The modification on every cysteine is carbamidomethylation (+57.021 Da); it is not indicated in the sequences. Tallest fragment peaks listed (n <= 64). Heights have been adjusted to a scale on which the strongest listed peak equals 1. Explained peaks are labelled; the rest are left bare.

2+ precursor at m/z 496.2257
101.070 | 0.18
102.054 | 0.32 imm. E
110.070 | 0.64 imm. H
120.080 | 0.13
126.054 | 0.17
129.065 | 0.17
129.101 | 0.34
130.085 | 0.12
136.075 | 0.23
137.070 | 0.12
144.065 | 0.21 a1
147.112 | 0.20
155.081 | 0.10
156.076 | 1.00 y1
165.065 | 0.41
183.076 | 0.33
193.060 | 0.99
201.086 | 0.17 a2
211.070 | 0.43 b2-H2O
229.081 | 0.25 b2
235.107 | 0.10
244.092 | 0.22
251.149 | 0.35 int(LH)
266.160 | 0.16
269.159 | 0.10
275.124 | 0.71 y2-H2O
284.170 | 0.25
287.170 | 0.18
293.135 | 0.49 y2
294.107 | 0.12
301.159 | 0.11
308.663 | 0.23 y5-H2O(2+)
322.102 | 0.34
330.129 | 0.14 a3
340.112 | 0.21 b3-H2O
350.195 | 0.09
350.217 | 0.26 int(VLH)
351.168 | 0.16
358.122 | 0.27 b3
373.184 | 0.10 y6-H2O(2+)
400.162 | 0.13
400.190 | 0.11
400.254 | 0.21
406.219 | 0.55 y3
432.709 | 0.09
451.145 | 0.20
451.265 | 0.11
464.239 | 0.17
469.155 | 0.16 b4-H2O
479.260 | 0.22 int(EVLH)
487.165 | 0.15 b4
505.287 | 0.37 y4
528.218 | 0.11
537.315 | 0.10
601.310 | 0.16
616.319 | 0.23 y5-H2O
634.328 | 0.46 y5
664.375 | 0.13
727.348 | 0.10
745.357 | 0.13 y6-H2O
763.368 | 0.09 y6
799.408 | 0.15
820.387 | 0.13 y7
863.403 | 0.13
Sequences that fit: {"[Acetyl]-EGEEVLHH": "85%"}
Modified residues: acetylation on the N-terminus
Monoisotopic mass: 990.4407 Da
Precursor mass error: -3.9 ppm
Explained intensity: 53%
Cleavages seen: 7 of 7
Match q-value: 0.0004
Organism: Flavobacterium johnsoniae
Order not shown by the fragments: none

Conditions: Organism of origin: Flavobacterium johnsoniae UW101. Sample details: strain: UW101; material: soluble fraction; extract: SDS-PAGE gel bands, trypsin digest. Protein digestion was performed with trypsin. Data acquired on Orbitrap Fusion Lumos.